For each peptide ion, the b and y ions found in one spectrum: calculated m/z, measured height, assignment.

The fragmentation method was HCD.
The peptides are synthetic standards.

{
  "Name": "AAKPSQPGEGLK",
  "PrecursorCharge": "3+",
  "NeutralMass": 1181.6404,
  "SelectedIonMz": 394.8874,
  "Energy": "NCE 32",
  "peak_mz": [143.081,147.113,300.671,317.218,503.282,600.335,912.479],
  "RelativeIntensity": [16,45,28,27,39,100,9],
  "ion": ["b2","y1","y6^2+","y3","y5","y6","y9"]
}

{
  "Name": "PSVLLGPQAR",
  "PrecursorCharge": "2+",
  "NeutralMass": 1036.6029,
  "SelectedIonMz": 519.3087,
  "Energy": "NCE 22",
  "peak_mz": [175.119,185.092,284.160,397.245,427.266,471.267,510.329,528.289,567.350,641.373,754.457,853.525,940.557],
  "RelativeIntensity": [4,20,29,44,7,30,36,100,11,49,33,18,13],
  "ion": ["y1","b2","b3","b4","y8^2+","y4","b5","y5","b6","y6","y7","y8","y9"]
}

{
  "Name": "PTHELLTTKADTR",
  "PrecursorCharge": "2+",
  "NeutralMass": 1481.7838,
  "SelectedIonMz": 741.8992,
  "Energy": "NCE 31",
  "peak_mz": [175.119,276.167,336.167,391.194,465.209,578.293,590.326,642.849,691.373,691.377,693.373,792.421,792.425,905.505,1018.589,1147.632,1207.632],
  "RelativeIntensity": [4,100,13,3,23,23,3,63,28,28,19,45,45,42,42,32,42],
  "ion": ["y1","y2","b3","y3","b4","b5","y5","y11^2+","y6","b6","y12^2+","y7","b7","y8","y9","y10","b11"]
}

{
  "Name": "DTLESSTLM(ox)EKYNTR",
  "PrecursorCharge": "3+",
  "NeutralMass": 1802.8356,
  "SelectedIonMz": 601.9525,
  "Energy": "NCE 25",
  "peak_mz": [175.119,217.082,330.166,341.188,459.209,479.227,535.769,553.273,586.292,629.808,673.324,737.846,794.388,957.446],
  "RelativeIntensity": [1,24,8,1,6,3,2,3,5,20,94,100,64,3],
  "ion": ["y1","b2","b3","y5^2+","b4","y7^2+","y8^2+","y4","y9^2+","y10^2+","y11^2+","y12^2+","y13^2+","y7"]
}

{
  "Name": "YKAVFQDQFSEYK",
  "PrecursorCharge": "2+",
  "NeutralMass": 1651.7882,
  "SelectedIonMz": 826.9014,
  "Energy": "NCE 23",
  "peak_mz": [147.113,292.166,310.176,363.203,439.219,462.271,526.251,596.269,609.340,672.317,673.319,681.322,737.398,745.370,753.849,801.378,852.425,916.405,980.484,1044.463,1127.552,1191.532,1214.584,1290.600,1343.627,1361.637,1506.690],
  "RelativeIntensity": [8,54,26,22,3,35,11,3,16,3,8,3,8,28,3,17,16,20,4,25,9,91,4,45,21,100,12],
  "ion": ["y1","b2","y2","b3","y3","b4","y4","y9^2+","b5","b11^2+","y5","y11^2+","b6","y12^2+","b12^2+","y6","b7","y7","b8","y8","b9","y9","b10","y10","b11","y11","b12"]
}

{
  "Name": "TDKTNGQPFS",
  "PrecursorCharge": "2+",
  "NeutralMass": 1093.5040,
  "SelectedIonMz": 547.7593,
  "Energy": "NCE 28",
  "peak_mz": [106.050,217.082,253.118,345.177,350.171,373.177,421.704,439.722,446.225,495.238,535.251,560.267,617.289,745.348,750.342,842.400,878.437,989.469,993.464],
  "RelativeIntensity": [5,7,11,5,100,24,20,3,5,5,1,5,3,79,1,1,7,2,2],
  "ion": ["y1","b2","y2","b3","y3","b7^2+","b8^2+","y8^2+","b4","b9^2+","y5","b5","b6","b7","y7","b8","y8","b9","y9"]
}